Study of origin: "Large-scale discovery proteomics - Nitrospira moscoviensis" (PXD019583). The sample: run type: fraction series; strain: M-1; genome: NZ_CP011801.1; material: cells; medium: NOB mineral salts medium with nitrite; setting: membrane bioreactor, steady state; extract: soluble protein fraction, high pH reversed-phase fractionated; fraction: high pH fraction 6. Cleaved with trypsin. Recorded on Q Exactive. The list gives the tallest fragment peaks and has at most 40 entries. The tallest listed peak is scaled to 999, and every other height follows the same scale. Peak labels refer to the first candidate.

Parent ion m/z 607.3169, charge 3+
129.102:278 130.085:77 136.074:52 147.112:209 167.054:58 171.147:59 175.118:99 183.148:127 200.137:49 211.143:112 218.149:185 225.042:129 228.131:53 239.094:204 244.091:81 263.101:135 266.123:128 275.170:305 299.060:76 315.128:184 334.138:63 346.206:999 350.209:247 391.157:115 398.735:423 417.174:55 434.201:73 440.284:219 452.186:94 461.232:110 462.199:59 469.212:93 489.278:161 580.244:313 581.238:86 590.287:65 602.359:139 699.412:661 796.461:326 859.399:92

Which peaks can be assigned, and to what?
175.118 y1 | 489.278 y4 | 602.359 y5 | 699.412 y6 | 350.209 y6++ | 796.461 y7 | 398.735 y7++ | 315.128 b3 | 452.186 b4 | 580.244 b5 | 859.399 b8-H2O

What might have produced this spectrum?
DAQHQPLSFPPIINSR [firm, 99%]

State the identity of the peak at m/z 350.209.
The peak at m/z 350.209 comes from y6++, that is, the last 6 residues (PIINSR), charge 2+.

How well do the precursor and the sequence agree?
The error is -4.8 ppm, given a calculated m/z of 607.3198.

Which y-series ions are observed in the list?
y1, y4, y5, y6 and y7.